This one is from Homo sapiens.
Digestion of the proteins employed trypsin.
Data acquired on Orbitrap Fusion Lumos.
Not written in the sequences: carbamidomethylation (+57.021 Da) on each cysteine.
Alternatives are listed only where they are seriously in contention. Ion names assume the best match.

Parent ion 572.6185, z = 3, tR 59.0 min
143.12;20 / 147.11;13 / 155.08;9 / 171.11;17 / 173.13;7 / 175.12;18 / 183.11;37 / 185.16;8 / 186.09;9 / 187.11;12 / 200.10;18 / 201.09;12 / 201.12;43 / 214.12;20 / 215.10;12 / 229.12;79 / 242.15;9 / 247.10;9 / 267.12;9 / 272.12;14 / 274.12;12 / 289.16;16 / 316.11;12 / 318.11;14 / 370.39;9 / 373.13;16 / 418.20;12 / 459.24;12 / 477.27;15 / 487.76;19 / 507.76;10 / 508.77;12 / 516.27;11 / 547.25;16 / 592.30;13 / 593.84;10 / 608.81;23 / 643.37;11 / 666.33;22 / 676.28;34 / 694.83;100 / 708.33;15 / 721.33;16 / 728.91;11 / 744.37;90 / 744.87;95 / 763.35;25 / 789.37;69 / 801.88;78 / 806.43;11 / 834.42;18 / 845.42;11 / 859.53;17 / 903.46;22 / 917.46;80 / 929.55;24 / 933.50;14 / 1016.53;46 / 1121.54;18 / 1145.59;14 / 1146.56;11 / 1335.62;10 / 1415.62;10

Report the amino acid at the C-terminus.
The residue is arginine (R).

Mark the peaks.
175.12 y1
187.11 internal-DV-28
201.09 internal-AE
201.12 a2
215.10 internal-DV
229.12 b2
272.12 internal-DVG
274.12 y4^2
289.16 y2
316.11 internal-N[Deamidated]AE
373.13 internal-EEN
418.20 y3
508.77 y8^2
547.25 y4
608.81 y10^2
666.33 y11^2
676.28 y5
694.83 y12^2
744.37 y13^2
744.87 y13^2 isotope
789.37 y6
801.88 y14^2
917.46 y7
1016.53 y8
1145.59 y9

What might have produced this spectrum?
LDVGN[Deamidated]AEVKLEEENR, very high, 98%

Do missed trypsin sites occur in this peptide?
Yes: after K9 (1 in all).

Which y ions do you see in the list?
y1, y2, y3, y4, y5, y6, y7, y8, y9, y10, y11, y12, y13 and y14.

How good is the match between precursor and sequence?
From the calculated m/z, 572.6197, an error of -2.1 ppm follows.